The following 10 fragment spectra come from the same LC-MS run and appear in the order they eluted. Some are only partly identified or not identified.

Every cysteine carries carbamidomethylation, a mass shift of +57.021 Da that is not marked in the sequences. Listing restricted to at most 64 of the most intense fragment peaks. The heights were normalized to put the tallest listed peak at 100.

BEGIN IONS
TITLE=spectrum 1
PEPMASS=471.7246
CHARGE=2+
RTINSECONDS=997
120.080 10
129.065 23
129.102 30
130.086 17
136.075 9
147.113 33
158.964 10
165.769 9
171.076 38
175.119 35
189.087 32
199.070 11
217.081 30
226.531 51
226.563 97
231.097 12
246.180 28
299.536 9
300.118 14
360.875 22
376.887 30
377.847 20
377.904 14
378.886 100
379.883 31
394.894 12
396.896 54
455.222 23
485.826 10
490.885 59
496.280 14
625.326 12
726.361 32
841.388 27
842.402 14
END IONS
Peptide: TDTESYVK [0.99]
PTMs: none
Calculated monoisotopic mass: 941.4342 Da
Peaks accounted for: 147.113 [y1], 726.361 [y6], 189.087 [a2], 129.102 [y1-H2O], 217.081 [b2], 246.180 [y2], 841.388 [y7], 130.086 [y1-NH3], 496.280 [y4], 300.118 [b3-H2O], 625.326 [y5], 199.070 [b2-H2O], 136.075 [Y immonium]

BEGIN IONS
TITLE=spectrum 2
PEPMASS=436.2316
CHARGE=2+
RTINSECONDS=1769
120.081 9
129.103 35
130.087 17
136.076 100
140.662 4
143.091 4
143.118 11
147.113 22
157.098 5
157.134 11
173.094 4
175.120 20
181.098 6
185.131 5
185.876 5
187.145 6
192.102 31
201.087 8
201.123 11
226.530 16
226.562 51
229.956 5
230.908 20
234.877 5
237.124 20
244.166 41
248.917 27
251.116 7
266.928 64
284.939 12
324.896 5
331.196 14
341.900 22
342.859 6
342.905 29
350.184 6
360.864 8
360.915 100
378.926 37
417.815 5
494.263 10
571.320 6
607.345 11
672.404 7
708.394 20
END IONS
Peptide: YTIYSPK [0.99]
PTMs: none
Calculated monoisotopic mass: 870.4487 Da
Peaks accounted for: 136.076 [Y immonium], 244.166 [y2], 129.103 [y1-H2O], 147.113 [y1], 708.394 [y6], 237.124 [a2], 130.087 [y1-NH3], 331.196 [y3], 607.345 [y5], 494.263 [y4]

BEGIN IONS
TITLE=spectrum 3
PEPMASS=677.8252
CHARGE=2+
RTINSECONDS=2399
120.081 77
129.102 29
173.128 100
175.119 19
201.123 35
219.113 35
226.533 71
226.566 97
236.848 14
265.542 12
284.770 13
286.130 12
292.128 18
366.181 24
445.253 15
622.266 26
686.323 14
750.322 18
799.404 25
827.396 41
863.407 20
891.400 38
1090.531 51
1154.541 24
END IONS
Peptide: TVSGFLQGM[Oxidation]QDR [0.90]
PTMs: oxidation on M9
Calculated monoisotopic mass: 1353.6347 Da
Peaks accounted for: 173.128 [a2], 120.081 [F immonium], 1090.531 [y10-CH4SO], 201.123 [b2], 622.266 [y5], 799.404 [y7-CH4SO], 1154.541 [y10], 863.407 [y7], 175.119 [y1], 750.322 [y6], 292.128 [SGF internal], 686.323 [y6-CH4SO]

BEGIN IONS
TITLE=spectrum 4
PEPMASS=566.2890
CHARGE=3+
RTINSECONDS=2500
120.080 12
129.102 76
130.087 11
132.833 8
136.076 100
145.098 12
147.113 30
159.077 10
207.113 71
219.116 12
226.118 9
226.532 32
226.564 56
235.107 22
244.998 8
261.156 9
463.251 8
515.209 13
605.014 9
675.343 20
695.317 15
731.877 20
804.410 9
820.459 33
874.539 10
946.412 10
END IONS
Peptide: AYLGDNDKPIFTTNK [0.90]
PTMs: none
Calculated monoisotopic mass: 1695.8468 Da
Peaks accounted for: 136.076 [Y immonium], 129.102 [y1-H2O], 207.113 [a2], 820.459 [y7], 147.113 [y1], 235.107 [b2], 731.877 [y13^2+], 675.343 [y12^2+], 120.080 [F immonium], 130.087 [y1-NH3], 261.156 [y2], 804.410 [y14-H2O^2+], 463.251 [y4]

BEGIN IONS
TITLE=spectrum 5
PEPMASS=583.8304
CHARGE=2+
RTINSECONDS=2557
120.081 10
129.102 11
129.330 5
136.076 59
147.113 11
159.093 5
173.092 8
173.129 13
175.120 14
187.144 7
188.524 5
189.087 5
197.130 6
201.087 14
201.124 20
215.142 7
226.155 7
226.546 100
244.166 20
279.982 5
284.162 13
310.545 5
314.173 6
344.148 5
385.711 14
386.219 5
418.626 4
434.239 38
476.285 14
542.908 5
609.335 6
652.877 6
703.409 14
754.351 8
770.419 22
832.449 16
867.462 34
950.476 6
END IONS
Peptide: SIVPPGAQLER [0.90]
PTMs: none
Calculated monoisotopic mass: 1165.6455 Da
Peaks accounted for: 434.239 [y8^2+], 867.462 [y8], 770.419 [y7], 201.124 [b2], 385.711 [y7^2+], 175.120 [y1], 476.285 [b5-H2O], 173.129 [a2]

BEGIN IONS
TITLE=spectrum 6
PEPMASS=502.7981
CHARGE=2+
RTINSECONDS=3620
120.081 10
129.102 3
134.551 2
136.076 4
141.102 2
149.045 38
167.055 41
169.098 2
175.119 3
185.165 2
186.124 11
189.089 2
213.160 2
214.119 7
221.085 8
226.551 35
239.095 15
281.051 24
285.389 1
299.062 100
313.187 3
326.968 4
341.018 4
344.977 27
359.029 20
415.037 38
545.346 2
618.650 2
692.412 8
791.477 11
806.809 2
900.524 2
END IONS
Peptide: NVVFIISGR [0.90]
PTMs: none
Calculated monoisotopic mass: 1003.5815 Da
Peaks accounted for: 186.124 [a2], 791.477 [y7], 120.081 [F immonium], 692.412 [y6], 214.119 [b2], 175.119 [y1], 313.187 [b3], 545.346 [y5]

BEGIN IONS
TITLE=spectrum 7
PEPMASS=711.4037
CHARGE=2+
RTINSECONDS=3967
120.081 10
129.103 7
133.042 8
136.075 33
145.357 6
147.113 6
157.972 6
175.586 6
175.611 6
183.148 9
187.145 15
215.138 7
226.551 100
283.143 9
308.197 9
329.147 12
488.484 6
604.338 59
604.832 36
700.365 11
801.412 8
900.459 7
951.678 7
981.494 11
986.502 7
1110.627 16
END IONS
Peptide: TLPPLVTPGEIER [0.90]
PTMs: none
Calculated monoisotopic mass: 1420.7926 Da
Peaks accounted for: 604.338 [y11^2+], 1110.627 [y10], 187.145 [a2], 700.365 [y6], 308.197 [LPP internal], 801.412 [y7], 215.138 [b2]

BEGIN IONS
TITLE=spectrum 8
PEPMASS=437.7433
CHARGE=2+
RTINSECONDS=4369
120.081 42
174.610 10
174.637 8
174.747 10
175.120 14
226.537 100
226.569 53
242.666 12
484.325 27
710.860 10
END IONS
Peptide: EFNVLPR [0.85]
PTMs: none
Calculated monoisotopic mass: 873.4709 Da
Peaks accounted for: 120.081 [F immonium], 484.325 [y4], 175.120 [y1], 242.666 [y4^2+]

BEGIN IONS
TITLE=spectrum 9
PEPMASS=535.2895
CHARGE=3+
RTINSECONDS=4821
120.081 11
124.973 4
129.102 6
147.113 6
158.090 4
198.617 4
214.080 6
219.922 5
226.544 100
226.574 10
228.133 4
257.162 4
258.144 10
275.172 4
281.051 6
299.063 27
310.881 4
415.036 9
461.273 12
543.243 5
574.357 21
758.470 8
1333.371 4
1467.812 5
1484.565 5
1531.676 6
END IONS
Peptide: SSGLESVGEAILSVQK [0.90]
PTMs: none
Calculated monoisotopic mass: 1602.8465 Da
Peaks accounted for: 574.357 [y5], 461.273 [y4], 258.144 [y2-NH3], 129.102 [y1-H2O], 147.113 [y1], 214.080 [b3-H2O], 543.243 [b6-H2O], 275.172 [y2], 257.162 [y2-H2O]

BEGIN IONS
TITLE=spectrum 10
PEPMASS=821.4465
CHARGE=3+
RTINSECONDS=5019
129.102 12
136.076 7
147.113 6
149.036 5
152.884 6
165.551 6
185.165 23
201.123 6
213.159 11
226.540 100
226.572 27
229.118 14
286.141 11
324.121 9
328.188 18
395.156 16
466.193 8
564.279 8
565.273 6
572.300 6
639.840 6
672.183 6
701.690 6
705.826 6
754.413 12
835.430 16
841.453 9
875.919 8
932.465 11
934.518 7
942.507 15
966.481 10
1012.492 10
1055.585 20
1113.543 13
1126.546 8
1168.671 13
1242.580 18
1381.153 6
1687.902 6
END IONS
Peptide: QPDAALGTVVENVLLTSPDAPAKR [0.60]
Peaks accounted for: 1055.585 [y10], 328.188 [VVE internal], 395.156 [b4-NH3], 835.430 [b9-H2O], 942.507 [y9], 1168.671 [y11], 754.413 [y7], 324.121 [b3-NH3], 841.453 [y8], 466.193 [b5-NH3]
Probably co-isolated: VEGIEFMTGLPEYR/2 at m/z 820.90, with 229.118 [b2], 286.141 [b3], 564.279 [y4], 1113.543 [y9], 1242.580 [y10]

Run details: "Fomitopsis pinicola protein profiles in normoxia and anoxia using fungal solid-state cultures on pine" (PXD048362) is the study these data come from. Derived from Fomitopsis pinicola. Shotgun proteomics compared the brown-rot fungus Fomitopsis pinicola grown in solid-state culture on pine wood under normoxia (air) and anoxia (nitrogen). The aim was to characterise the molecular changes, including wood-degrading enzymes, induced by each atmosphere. Peptides were generated by digestion with trypsin. The peptides were measured on Orbitrap Exploris 480.